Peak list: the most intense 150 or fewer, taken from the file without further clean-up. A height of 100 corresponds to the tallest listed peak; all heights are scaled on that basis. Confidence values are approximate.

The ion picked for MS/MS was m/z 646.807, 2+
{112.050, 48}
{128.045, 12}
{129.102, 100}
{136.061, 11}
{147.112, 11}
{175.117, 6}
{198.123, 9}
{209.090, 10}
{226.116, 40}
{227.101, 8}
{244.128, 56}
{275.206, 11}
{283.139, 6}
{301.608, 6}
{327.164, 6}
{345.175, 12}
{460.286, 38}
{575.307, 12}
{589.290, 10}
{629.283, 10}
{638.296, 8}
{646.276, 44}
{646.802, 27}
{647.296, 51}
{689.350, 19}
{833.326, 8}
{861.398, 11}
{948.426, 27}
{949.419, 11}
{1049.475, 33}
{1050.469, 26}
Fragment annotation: y1-18 129.102, y1 147.112, b2-18 226.116, b2-17 227.101, b2 244.128, y2 275.206, b3-18 327.164, b3 345.175, y4 460.286, y5 575.307, y11^2 589.290, parent-17^2 638.296, parent^2 646.802, y6 689.350, b8 833.326, y8 861.398, y9 948.426, y10 1049.475
Sequence: DKTSGDNDGQKK
How sure: 99%
Mods: none | Chemical formula: C50H85N17O23 | Calculated mass: 1291.6004 Da | Matched intensity: 64% | Bonds covered: 9 of 11 | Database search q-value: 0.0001 | Species: Rattus norvegicus | Order taken from the database: G5-D6, G9-Q10

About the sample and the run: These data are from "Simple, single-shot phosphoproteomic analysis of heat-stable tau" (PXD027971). Organisms in this study: Macaca mulatta and Rattus norvegicus. Proteins were cut into peptides with trypsin. Mass spectrometer used: Q Exactive.